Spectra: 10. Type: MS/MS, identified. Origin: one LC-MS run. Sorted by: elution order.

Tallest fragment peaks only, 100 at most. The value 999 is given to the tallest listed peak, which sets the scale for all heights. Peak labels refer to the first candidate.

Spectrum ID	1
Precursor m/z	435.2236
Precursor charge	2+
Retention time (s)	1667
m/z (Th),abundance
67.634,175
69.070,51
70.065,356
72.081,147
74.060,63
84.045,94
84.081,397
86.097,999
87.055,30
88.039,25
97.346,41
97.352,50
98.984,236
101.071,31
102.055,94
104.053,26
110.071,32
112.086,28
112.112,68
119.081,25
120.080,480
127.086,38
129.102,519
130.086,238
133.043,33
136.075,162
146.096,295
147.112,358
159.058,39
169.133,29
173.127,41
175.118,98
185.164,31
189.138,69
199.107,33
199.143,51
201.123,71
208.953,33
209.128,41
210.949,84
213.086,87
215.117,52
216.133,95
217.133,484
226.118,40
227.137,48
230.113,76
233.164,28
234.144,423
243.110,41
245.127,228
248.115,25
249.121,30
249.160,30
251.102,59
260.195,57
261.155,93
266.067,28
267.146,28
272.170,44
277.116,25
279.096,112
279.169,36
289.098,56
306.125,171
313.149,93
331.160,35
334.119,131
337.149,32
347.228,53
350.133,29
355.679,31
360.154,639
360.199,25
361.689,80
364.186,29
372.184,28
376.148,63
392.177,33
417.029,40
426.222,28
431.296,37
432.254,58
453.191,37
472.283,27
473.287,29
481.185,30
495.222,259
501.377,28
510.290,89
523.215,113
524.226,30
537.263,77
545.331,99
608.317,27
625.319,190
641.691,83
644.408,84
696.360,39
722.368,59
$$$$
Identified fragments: 147.112 (y1), 234.144 (y2), 347.228 (y3), 510.290 (y4), 625.319 (y5), 696.360 (y6), 245.127 (b2), 360.154 (b3), 523.215 (b4), 129.102 (y1-H2O), 130.086 (y1-NH3), 216.133 (y2-H2O), 146.096 (a1), 217.133 (a2), 495.222 (a4), 173.127 (int(IS-CO)), 201.123 (int(IS)), 251.102 (int(DY-CO)), 279.096 (int(DY)), 350.133 (int(ADY)), 364.186 (int(YIS)), 392.177 (int(DYI)), 84.081 (imm(K-NH3)), 86.097 (imm(L/I)), 88.039 (imm(D)), 120.080 (imm(F)), 136.075 (imm(Y))
Suggested sequence: (+26)-FADYISK
Probability correct: 85%
Close rivals: -
PTMs: an acetaldehyde adduct on the N-terminus; Backbone bonds with an ion: 6 of 6; Neutral mass: 868.433 Da

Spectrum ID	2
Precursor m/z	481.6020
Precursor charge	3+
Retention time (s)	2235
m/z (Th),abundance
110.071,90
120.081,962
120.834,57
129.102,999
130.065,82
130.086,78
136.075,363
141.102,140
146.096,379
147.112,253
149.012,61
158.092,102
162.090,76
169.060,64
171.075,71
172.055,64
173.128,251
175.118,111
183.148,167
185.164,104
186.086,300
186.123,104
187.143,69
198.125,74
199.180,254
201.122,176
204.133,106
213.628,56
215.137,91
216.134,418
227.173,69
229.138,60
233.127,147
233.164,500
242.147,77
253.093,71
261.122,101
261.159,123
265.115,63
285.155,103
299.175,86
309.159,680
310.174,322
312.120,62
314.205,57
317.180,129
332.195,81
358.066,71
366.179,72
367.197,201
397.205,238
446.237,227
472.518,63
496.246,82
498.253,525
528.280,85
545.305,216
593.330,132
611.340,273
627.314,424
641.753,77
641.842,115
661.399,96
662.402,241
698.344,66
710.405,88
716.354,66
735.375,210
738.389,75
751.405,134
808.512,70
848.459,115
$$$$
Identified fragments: 310.174 (y2), 397.205 (y3), 498.253 (y4), 611.340 (y5), 710.405 (y6), 261.159 (b2), 332.195 (b3), 446.237 (b4), 545.305 (b5), 593.330 (y5-H2O), 528.280 (b5-NH3), 716.354 (b7-NH3), 233.164 (a2), 285.155 (int(ANV)), 314.205 (int(TVL)), 317.180 (int(TSK)), 120.081 (imm(F)), 136.075 (imm(Y))
Suggested sequence: FLANVSTVLTSKY
Probability correct: 99%
Close rivals: -
PTMs: none; Backbone bonds with an ion: 9 of 12; Species: Bos taurus; Neutral mass: 1441.784 Da

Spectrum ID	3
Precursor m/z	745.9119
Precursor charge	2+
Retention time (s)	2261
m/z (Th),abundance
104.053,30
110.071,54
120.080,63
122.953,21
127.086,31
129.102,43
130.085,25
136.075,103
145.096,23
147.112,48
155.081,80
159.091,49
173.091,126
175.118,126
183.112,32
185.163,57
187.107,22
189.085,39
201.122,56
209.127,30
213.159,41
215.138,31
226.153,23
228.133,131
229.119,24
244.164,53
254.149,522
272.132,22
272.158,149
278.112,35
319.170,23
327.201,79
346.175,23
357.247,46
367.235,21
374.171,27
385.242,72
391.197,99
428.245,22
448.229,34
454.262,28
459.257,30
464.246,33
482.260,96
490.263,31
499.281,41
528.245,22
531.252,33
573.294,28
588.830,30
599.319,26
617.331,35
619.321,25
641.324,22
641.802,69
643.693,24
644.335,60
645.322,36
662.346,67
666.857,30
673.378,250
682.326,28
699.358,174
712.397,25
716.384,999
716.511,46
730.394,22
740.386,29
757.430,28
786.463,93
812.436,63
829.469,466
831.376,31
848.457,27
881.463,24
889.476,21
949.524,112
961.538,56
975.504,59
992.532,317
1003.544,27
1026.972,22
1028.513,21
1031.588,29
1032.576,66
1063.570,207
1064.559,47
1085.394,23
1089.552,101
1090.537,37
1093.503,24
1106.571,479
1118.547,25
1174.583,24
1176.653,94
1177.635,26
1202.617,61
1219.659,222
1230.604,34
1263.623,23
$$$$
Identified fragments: 175.118 (y1), 448.229 (y3), 716.384 (y5), 829.469 (y6), 992.532 (y7), 1106.571 (y8), 1219.659 (y9), 173.091 (b2), 272.158 (b3), 385.242 (b4), 499.281 (b5), 662.346 (b6), 699.358 (y5-NH3), 812.436 (y6-NH3), 975.504 (y7-NH3), 1089.552 (y8-NH3), 1202.617 (y9-NH3), 155.081 (b2-H2O), 254.149 (b3-H2O), 367.235 (b4-H2O), 482.260 (b5-NH3), 644.335 (b6-H2O), 645.322 (b6-NH3), 757.430 (b7-H2O), 145.096 (a2), 244.164 (a3), 357.247 (a4), 183.112 (int(TV-H2O)), 185.163 (int(VL-CO)), 201.122 (int(TV)), 213.159 (int(VL)), 228.133 (int(LN)), 278.112 (int(NY)), 327.201 (int(VLN)), 391.197 (int(LNY)), 428.245 (int(TVLN)), 490.263 (int(VLNY)), 136.075 (imm(Y))
Suggested sequence: ATVLNYLPK(carb)C(cam)IR
Probability correct: 90%
Close rivals: -
PTMs: carbamylation on K9 and carbamidomethylation on C10; Backbone bonds with an ion: 8 of 11; Species: Bos taurus; Neutral mass: 1489.809 Da

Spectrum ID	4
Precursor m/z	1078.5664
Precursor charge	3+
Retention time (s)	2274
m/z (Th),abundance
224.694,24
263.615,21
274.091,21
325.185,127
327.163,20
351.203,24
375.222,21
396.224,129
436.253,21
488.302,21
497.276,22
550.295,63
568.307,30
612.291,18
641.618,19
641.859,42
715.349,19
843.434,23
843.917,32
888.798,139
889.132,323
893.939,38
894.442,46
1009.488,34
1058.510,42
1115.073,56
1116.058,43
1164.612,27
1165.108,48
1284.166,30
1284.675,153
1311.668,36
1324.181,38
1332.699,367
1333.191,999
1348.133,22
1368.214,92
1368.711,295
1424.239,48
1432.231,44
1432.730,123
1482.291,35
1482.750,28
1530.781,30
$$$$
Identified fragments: 843.434 (y16 2+), 893.939 (y17 2+), 1058.510 (y20 2+), 1115.073 (y21 2+), 1164.612 (y22 2+), 1284.166 (y25 2+), 1332.699 (y26 2+), 1432.231 (y28 2+), 497.276 (b5), 568.307 (b6), 1368.214 (b27 2+), 1324.181 (y26-NH3 2+), 351.203 (b4-H2O), 550.295 (b6-H2O), 325.185 (int(PVQ)), 396.224 (int(APVQ)), 894.442 (y17 2+ isotope), 1165.108 (y22 2+ isotope), 1284.675 (y25 2+ isotope), 1333.191 (y26 2+ isotope), 1368.711 (b27 2+ isotope), 1432.730 (y28 2+ isotope)
Suggested sequence: TAPVQAPPAAVIVTETPEPAMTSGVYRPPGAR isolated at M+2
Probability correct: 90%
Close rivals: -
PTMs: none; Backbone bonds with an ion: 10 of 31; Species: Canis lupus; Neutral mass: 3232.677 Da (M+2 peak)

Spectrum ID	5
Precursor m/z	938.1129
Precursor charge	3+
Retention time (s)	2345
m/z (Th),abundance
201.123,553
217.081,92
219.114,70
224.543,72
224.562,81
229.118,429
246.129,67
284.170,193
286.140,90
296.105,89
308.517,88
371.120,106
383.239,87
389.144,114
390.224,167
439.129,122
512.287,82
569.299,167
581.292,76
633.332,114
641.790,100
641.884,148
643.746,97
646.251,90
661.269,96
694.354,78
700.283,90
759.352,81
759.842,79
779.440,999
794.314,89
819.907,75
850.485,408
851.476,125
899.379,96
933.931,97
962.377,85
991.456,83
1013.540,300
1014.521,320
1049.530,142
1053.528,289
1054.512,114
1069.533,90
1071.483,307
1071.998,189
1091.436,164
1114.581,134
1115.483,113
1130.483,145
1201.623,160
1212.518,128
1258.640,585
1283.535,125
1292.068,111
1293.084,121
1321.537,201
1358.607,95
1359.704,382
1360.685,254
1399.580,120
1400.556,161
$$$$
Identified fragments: 284.170 (y2), 383.239 (y3), 512.287 (y4), 569.299 (y5), 779.440 (y7), 390.224 (y7 2+), 850.485 (y8), 1013.540 (y9), 1114.581 (y10), 1201.623 (y11), 1258.640 (y12), 1359.704 (y13), 229.118 (b2), 286.140 (b3), 962.377 (b9), 1091.436 (b10), 1321.537 (b12-H2O), 201.123 (a2), 633.332 (int(PIGEVH))
Suggested sequence: VEGDSC(cam)SLNEFTITGSTYAPIGEVHK isolated at M+1
Probability correct: 99%
Close rivals: -
PTMs: carbamidomethylation on C6; Backbone bonds with an ion: 15 of 25; Species: Canis lupus; Neutral mass: 2811.317 Da (M+1 peak)

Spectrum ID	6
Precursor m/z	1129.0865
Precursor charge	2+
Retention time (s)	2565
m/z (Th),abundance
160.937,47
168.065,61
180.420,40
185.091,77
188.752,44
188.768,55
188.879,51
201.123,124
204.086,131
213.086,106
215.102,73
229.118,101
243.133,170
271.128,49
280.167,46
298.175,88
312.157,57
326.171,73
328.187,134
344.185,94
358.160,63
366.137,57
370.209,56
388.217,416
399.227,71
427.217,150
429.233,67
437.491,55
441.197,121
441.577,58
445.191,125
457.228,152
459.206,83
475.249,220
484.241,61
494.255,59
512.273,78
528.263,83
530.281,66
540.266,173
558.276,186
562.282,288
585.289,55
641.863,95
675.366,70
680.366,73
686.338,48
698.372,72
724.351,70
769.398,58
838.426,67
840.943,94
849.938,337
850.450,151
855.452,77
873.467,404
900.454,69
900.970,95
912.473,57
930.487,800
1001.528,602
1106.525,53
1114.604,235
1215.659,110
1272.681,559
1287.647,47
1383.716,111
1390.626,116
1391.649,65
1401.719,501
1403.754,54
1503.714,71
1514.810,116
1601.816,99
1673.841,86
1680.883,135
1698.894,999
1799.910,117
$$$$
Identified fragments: 388.217 (y4), 475.249 (y5), 562.282 (y6), 675.366 (y7), 873.467 (y9), 930.487 (y10), 1001.528 (y11), 1114.604 (y12), 1215.659 (y13), 1272.681 (y14), 1401.719 (y15), 1514.810 (y16), 1601.816 (y17), 1698.894 (y18), 849.938 (y18 2+), 1799.910 (y19), 215.102 (b2), 328.187 (b3), 457.228 (b4), 558.276 (b5), 855.452 (b8), 1383.716 (b14), 370.209 (y4-H2O), 912.473 (y10-H2O), 1680.883 (y18-H2O), 840.943 (y18-H2O 2+), 540.266 (b5-H2O), 724.351 (b7-H2O), 429.233 (a4), 530.281 (a5), 185.091 (int(PS)), 201.123 (int(SL)), 229.118 (int(DI)), 243.133 (int(IE)), 280.167 (int(PSL-H2O)), 298.175 (int(PSL)), 358.160 (int(DIE)), 427.217 (int(PSLE)), 459.206 (int(DIET)), 484.241 (int(PSLEG)), 585.289 (int(PSLEGT))
Suggested sequence: VDIETPSLEGTLAGPTLSSPSGK isolated at M+1
Probability correct: 99%
Close rivals: -
PTMs: none; Backbone bonds with an ion: 17 of 22; Neutral mass: 2256.158 Da (M+1 peak)

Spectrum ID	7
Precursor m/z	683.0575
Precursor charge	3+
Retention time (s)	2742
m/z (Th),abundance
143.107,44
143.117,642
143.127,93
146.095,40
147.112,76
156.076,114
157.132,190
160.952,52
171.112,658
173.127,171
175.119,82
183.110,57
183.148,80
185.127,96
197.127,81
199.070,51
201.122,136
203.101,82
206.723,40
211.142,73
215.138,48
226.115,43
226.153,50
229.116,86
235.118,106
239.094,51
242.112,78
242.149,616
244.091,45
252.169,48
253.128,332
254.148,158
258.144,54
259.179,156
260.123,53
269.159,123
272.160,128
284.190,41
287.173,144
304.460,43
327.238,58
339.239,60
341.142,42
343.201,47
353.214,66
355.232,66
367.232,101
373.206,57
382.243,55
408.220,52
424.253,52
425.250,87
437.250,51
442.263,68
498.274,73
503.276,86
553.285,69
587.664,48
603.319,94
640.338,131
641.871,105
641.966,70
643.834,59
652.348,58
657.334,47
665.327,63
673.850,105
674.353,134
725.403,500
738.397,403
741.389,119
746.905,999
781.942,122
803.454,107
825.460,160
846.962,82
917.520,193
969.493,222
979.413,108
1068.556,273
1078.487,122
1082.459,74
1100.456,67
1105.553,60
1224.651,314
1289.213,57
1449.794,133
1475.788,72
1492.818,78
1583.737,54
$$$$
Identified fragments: 147.112 (y1), 503.276 (y4), 640.338 (y5), 741.389 (y6), 969.493 (y8), 1068.556 (y9), 1224.651 (y11), 746.905 (y13 2+), 803.454 (y14 2+), 846.962 (y15 2+), 171.112 (b2), 242.149 (b3), 355.232 (b4), 442.263 (b5), 258.144 (y2-NH3), 1475.788 (y13-NH3), 738.397 (y13-NH3 2+), 424.253 (b5-H2O), 143.117 (a2), 327.238 (a4), 157.132 (int(AI-CO)), 173.127 (int(IS-CO)), 183.110 (int(IS-H2O)), 183.148 (int(LP-CO)), 185.127 (int(AI)), 201.122 (int(IS)), 211.142 (int(LP)), 229.116 (int(VE)), 254.148 (int(AIS-H2O)), 269.159 (int(PK(carb))), 272.160 (int(AIS)), 382.243 (int(LPK(carb))), 425.250 (int(PK(carb)GV))
Suggested sequence: AVAISLPK(carb)GVVEVTHDLQK
Probability correct: 85%
Close rivals: -
PTMs: carbamylation on K8; Backbone bonds with an ion: 12 of 18; Species: Canis lupus; Neutral mass: 2046.151 Da

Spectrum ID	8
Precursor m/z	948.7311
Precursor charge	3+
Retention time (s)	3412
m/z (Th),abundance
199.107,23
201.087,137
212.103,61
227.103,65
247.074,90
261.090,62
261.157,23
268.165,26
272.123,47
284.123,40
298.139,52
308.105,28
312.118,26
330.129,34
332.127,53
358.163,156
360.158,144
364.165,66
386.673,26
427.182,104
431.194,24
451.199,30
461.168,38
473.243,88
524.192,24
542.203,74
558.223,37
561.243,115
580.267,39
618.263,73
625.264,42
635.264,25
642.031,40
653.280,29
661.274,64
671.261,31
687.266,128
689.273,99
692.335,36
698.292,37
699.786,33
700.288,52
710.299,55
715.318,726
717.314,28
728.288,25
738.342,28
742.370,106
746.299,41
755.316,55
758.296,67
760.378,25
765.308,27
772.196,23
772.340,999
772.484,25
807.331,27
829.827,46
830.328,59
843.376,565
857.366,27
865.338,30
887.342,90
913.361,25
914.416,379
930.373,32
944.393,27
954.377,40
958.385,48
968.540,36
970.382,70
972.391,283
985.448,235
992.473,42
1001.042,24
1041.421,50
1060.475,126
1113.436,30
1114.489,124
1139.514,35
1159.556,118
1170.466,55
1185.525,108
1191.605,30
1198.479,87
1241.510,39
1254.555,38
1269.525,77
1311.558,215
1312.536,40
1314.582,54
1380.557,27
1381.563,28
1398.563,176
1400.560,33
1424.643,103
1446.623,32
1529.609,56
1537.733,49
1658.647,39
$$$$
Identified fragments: 561.243 (y4), 618.263 (y5), 715.318 (y6), 358.163 (y6 2+), 772.340 (y7), 386.673 (y7 2+), 843.376 (y8), 914.416 (y9), 985.448 (y10), 1114.489 (y11), 1185.525 (y12), 1314.582 (y13), 542.203 (b4), 689.273 (b5), 746.299 (b6), 972.391 (b8), 1198.479 (b10), 1269.525 (b11), 1398.563 (b12), 1529.609 (b13), 1658.647 (b14), 272.123 (y4-H2O 2+), 698.292 (y6-NH3), 755.316 (y7-NH3), 364.165 (b3-H2O), 524.192 (b4-H2O), 671.261 (b5-H2O), 728.288 (b6-H2O), 954.377 (b8-H2O), 1380.557 (b12-H2O), 661.274 (a5), 944.393 (a8), 199.107 (int(PE-CO)), 201.087 (int(EA)), 212.103 (int(GPG)), 227.103 (int(PE)), 261.090 (int(EM)), 284.123 (int(GPE)), 298.139 (int(PEA)), 308.105 (int(FC(cam))), 312.118 (int(EAE-H2O)), 330.129 (int(EAE)), 332.127 (int(AEM)), 427.182 (int(EPEA)), 431.194 (int(FGPE)), 461.168 (int(EAEM)), 558.223 (int(PEAEM)), 653.280 (int(PEPEAE)), 687.266 (int(PEAEME)), 1381.563 (b12-H2O isotope)
Suggested sequence: FSFC(cam)FGPEPEAEMEAEAAAGPGPC(cam)ER isolated at M+1
Probability correct: 99%
Close rivals: -
PTMs: carbamidomethylation on C4 and carbamidomethylation on C24; Backbone bonds with an ion: 17 of 25; Species: Canis lupus; Neutral mass: 2843.171 Da (M+1 peak)

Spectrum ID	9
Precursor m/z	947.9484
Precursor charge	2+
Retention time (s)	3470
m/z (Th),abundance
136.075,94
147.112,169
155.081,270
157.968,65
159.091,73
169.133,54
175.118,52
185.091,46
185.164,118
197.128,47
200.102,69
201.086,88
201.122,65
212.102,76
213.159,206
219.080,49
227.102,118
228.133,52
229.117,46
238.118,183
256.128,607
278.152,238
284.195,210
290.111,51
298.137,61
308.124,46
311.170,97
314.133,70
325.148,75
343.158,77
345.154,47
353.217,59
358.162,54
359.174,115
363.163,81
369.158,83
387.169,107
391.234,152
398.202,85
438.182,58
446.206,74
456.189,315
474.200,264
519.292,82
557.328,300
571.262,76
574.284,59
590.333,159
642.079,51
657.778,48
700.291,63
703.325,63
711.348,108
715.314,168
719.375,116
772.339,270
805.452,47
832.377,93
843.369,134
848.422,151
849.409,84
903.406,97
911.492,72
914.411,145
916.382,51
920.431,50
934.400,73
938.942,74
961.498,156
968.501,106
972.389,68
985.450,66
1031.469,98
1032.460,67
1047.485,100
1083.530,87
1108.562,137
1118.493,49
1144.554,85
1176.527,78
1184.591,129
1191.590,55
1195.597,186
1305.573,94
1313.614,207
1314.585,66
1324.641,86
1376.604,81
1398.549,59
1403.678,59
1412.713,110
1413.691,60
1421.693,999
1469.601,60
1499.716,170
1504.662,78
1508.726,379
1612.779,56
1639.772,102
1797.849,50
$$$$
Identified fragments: 147.112 (y1), 278.152 (y2), 391.234 (y3), 519.292 (y4), 590.333 (y5), 719.375 (y6), 848.422 (y7), 961.498 (y8), 1108.562 (y9), 1195.597 (y10), 1324.641 (y11), 1421.693 (y12), 711.348 (y12 2+), 1508.726 (y13), 1639.772 (y14), 1797.849 (y16), 155.081 (b2), 256.128 (b3), 387.169 (b4), 474.200 (b5), 571.262 (b6), 700.291 (b7), 934.400 (b9), 1047.485 (b10), 1176.527 (b11), 1305.573 (b12), 1376.604 (b13), 1504.662 (b14), 1403.678 (y12-H2O), 238.118 (b3-H2O), 369.158 (b4-H2O), 456.189 (b5-H2O), 916.382 (b9-H2O), 228.133 (a3), 359.174 (a4), 446.206 (a5), 938.942 (parent-H2O 2+), 185.091 (int(SP)), 200.102 (int(AQ)), 201.086 (int(EA)), 219.080 (int(MS)), 227.102 (int(PE)), 314.133 (int(SPE)), 574.284 (int(PESFL)), 703.325 (int(PESFLE))
Suggested sequence: PGTMSPESFLEEAQIMK
Probability correct: 99%
Close rivals: -
PTMs: none; Backbone bonds with an ion: 16 of 16; Species: Canis lupus; Neutral mass: 1893.882 Da

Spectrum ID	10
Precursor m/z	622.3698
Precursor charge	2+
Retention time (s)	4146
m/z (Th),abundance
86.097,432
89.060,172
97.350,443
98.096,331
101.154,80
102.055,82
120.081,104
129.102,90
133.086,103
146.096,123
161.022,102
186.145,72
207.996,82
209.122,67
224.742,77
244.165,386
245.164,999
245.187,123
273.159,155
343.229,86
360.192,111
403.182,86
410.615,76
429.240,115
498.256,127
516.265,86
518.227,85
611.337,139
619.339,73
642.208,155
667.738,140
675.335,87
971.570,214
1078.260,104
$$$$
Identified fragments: 244.165 (y2), 343.229 (y3), 971.570 (y9), 273.159 (b2), 360.192 (b3), 675.335 (b6), 129.102 (y1-H2O), 146.096 (a1), 245.164 (a2), 403.182 (int(SISD)), 86.097 (imm(L/I)), 120.081 (imm(F))
Suggested sequence: (+26)-FVSISDLLVPK
Probability correct: 85%
Close rivals: -
PTMs: an acetaldehyde adduct on the N-terminus; Backbone bonds with an ion: 5 of 10; Neutral mass: 1242.725 Da

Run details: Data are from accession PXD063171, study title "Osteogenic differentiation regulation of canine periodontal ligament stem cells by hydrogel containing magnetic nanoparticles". The origin of the sample is Canis lupus lupus. Conditions of this sample: material: periodontal ligament stem cells. Digested with trypsin. Spectrometer: Q Exactive.